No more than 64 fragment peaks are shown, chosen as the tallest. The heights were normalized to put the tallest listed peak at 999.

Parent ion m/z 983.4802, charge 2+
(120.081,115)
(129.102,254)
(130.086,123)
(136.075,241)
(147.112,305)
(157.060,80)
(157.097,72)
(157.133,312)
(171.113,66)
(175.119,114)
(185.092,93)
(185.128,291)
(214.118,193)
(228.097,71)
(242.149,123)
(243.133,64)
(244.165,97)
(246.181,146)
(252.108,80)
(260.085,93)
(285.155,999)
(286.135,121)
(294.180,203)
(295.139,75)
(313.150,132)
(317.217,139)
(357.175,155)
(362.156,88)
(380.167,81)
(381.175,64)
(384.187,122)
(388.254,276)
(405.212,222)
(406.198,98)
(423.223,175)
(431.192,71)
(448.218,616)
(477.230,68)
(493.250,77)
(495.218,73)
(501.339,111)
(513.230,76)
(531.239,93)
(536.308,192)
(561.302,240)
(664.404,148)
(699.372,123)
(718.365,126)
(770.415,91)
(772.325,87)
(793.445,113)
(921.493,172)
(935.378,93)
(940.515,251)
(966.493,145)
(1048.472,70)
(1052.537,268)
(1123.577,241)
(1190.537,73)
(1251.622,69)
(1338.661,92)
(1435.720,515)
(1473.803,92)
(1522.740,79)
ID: ALGDSSPSQAMQEYIAAVK (0.99)
Mods: none
Calculated monoisotopic mass: 1964.9513 Da
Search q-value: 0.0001
Organism: Mus musculus
Observed mass: 1964.946 Da
Annotated peaks:
mz,ion
147.112,y1
246.181,y2
317.217,y3
388.254,y4
501.339,y5
664.404,y6
793.445,y7
921.493,y8
1052.537,y9
1123.577,y10
1338.661,y12
1435.720,y13
718.365,y13(2+)
1522.740,y14
185.128,b2
242.149,b3
357.175,b4
531.239,b6
129.102,y1-H2O
130.086,y1-NH3
513.230,b6-H2O
157.133,a2
157.097,internal SP-CO
171.113,internal LG
185.092,internal SP
260.085,internal GDS
295.139,internal PSQ-H2O
313.150,internal PSQ
384.187,internal PSQA
406.198,internal EYI
477.230,internal EYIA
136.075,Imm-Y

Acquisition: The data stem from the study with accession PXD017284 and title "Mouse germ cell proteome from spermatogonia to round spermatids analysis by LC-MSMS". Taxonomy: Mus musculus. Sample details: material: male germ cells; fraction: fraction 3. Digestion of the proteins employed trypsin. Fragment spectra were generated by HCD and measured on Q Exactive HF.